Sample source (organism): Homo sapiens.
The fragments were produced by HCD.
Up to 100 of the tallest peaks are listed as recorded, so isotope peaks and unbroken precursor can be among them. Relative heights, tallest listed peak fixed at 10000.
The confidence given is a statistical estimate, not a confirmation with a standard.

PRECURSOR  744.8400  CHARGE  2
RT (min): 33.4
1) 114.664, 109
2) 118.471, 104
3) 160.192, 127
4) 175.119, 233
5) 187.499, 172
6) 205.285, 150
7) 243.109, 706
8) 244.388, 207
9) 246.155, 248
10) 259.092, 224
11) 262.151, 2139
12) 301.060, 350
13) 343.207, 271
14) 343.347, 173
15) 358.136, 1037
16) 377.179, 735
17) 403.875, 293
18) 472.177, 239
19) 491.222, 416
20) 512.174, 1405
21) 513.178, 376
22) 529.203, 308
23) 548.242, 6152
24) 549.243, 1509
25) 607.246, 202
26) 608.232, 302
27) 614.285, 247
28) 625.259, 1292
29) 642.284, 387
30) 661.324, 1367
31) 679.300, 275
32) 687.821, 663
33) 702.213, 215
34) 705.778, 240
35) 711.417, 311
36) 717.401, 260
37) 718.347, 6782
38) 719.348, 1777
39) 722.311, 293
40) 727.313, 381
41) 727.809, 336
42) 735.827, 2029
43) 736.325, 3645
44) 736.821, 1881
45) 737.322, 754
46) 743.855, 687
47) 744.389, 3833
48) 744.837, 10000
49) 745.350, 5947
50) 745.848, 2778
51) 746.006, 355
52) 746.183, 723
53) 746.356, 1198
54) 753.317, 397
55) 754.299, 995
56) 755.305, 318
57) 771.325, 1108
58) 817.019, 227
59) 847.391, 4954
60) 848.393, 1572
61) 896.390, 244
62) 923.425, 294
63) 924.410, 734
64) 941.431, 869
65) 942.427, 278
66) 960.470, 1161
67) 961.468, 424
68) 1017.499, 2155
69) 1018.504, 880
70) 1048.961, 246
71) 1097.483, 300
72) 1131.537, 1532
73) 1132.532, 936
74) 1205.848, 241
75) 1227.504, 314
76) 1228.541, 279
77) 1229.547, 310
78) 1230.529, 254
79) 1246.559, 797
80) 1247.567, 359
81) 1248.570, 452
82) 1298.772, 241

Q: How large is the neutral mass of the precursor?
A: 1487.665 Da, the result of (m/z minus 1.00728) times 2.

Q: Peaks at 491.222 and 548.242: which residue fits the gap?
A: The step is 57.020; glycine (G) has residue mass 57.021 and matches it.

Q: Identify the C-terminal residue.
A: Arginine (R)

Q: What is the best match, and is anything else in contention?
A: GGQDNGLEGLGNDSR
Est. probability: 0.99

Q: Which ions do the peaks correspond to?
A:
ion	m/z
y1 +R	175.12
y2 +S	262.15
y3 +D	377.18
y4 +N	491.22
y5 +G	548.24
y6 +L	661.32
y7 +G	718.35
y8 +E	847.39
y9 +L	960.47
y10 +G	1017.50
y11 +N	1131.54
y12 +D	1246.56
y13^2+ +Q	687.82
b3 +GGQ	243.11
b4 +D	358.14
b5 +N	472.18
b6 +G	529.20
b7 +L	642.28
b8 +E	771.33
b10 +GL	941.43
y12-H2O	1228.54
y12-NH3	1229.55
y13-NH3^2+	679.30
b6-NH3	512.17
b7-NH3	625.26
b8-H2O	753.32
b8-NH3	754.30
b10-H2O	923.43
b10-NH3	924.41
a7	614.29
prec-H2O^2+	735.83
prec-NH3^2+	736.33
prec^2+	744.84
b6-NH3 13C	513.18
y5 13C	549.24
y7 13C	719.35
prec-NH3^2+ 13C	736.82
prec-NH3^2+ 13C2	737.32
b8-NH3 13C	755.31
y8 13C	848.39
b10 13C	942.43
y9 13C	961.47
y10 13C	1018.50
y11 13C	1132.53
y12 13C	1247.57
y12 13C2	1248.57

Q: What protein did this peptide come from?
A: U1 small nuclear ribonucleoprotein 70 kDa (SNRNP70, P08621), residues 397 to 411.

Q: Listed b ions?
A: b3, b4, b5, b6, b7, b8 and b10.

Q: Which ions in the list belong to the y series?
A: y1, y2, y3, y4, y5, y6, y7, y8, y9, y10, y11, y12 and y13.

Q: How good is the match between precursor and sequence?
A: Calc. m/z 744.8373, error +3.6 ppm.